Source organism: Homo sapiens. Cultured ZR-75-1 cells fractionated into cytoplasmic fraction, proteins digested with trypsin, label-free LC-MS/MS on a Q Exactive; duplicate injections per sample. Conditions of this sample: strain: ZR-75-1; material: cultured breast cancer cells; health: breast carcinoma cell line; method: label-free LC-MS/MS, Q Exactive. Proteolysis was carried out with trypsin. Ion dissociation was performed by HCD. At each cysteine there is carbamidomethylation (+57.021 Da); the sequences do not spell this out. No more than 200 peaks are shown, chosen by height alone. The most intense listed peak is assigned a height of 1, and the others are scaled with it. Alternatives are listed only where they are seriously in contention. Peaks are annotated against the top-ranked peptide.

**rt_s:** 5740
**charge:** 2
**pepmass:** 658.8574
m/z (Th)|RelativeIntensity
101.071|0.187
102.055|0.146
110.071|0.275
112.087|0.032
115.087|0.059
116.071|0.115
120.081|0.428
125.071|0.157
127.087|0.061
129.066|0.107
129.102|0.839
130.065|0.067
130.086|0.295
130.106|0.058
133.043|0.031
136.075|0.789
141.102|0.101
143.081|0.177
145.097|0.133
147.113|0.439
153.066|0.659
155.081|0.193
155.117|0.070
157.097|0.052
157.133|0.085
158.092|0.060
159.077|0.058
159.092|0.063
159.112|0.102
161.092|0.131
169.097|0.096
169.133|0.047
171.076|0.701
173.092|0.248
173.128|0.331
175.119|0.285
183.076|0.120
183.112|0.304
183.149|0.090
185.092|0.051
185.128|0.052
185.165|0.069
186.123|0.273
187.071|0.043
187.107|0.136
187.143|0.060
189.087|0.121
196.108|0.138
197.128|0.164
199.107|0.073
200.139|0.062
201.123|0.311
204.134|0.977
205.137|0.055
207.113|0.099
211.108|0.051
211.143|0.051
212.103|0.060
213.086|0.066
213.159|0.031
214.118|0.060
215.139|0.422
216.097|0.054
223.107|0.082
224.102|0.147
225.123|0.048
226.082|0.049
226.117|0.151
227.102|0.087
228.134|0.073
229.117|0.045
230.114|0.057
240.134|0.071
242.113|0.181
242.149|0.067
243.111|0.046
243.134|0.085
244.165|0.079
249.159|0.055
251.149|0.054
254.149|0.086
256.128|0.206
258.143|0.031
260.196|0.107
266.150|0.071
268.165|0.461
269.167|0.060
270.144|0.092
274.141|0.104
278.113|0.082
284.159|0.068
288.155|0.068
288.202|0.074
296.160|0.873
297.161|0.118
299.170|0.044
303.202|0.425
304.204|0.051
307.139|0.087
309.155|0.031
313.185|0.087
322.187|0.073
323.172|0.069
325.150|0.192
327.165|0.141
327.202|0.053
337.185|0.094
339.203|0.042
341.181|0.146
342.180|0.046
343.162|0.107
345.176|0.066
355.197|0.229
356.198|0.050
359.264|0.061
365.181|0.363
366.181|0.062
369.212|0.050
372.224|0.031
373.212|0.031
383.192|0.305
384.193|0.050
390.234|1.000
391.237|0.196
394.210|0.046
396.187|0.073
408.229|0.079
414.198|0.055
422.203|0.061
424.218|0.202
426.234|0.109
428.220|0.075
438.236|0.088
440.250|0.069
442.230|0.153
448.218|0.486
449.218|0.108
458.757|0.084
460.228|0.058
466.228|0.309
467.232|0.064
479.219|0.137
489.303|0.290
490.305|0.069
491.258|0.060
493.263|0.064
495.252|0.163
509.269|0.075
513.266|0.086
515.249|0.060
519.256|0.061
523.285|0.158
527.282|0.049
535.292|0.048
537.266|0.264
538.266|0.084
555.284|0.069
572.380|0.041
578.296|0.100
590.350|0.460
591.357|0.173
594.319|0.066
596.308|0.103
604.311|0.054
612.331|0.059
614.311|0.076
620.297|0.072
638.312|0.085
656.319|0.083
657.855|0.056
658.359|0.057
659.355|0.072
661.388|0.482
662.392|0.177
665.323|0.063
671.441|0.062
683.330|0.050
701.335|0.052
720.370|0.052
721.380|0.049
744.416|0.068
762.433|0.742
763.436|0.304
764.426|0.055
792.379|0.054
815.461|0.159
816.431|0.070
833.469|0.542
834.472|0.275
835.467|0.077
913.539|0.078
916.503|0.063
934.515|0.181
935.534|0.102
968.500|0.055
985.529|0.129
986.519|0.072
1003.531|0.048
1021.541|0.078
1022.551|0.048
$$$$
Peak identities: 147.113 -> y1 +K; 204.134 -> y2 +G; 303.202 -> y3 +V; 390.234 -> y4 +S; 489.303 -> y5 +V; 590.350 -> y6 +T; 661.388 -> y7 +A; 762.433 -> y8 +T; 833.469 -> y9 +A; 934.515 -> y10 +T; 1021.541 -> y11 +S; 183.076 -> b2 +(pyro)-QA; 296.160 -> b3 +L; 383.192 -> b4 +S; 656.319 -> b7 +TAT; 129.102 -> y1-H2O; 130.086 -> y1-NH3; 186.123 -> y2-H2O; 187.107 -> y2-NH3; 372.224 -> y4-H2O; 815.461 -> y9-H2O; 916.503 -> y10-H2O; 458.757 -> y10-H2O^2; 1003.531 -> y11-H2O; 365.181 -> b4-H2O; 466.228 -> b5-H2O; 537.266 -> b6-H2O; 638.312 -> b7-H2O; 155.081 -> a2; 268.165 -> a3; 355.197 -> a4; 145.097 -> int TA-CO; 157.097 -> int VG; 157.133 -> int AL-CO; 161.092 -> int ST-CO; 171.076 -> int ST-H2O; 173.092 -> int TA; 173.128 -> int LS-CO; 183.112 -> int LS-H2O; 185.128 -> int AL; 189.087 -> int ST; 201.123 -> int LS; 256.128 -> int TAT-H2O; 270.144 -> int TVS-H2O; 274.141 -> int TAT; 288.155 -> int TVS; 345.176 -> int TATA; 101.071 -> immonium Q; 130.106 -> y1-H2O M+1; 205.137 -> y2 M+1; 269.167 -> a3 M+1; 297.161 -> b3 M+1; 304.204 -> y3 M+1; 356.198 -> a4 M+1; 366.181 -> b4-H2O M+1; 384.193 -> b4 M+1; 391.237 -> y4 M+1; 467.232 -> b5-H2O M+1; 490.305 -> y5 M+1; 538.266 -> b6-H2O M+1; 591.357 -> y6 M+1; 662.392 -> y7 M+1; 763.436 -> y8 M+1; 834.472 -> y9 M+1; 1022.551 -> y11 M+1
Best hit: (pyro)-QALSTATATVSVGK
Match probability: 99%
Molecular formula: C56H97N15O21; Monoisotopic mass: 1315.6983 Da; Mass error: +1.4 ppm; Intensity explained: 54%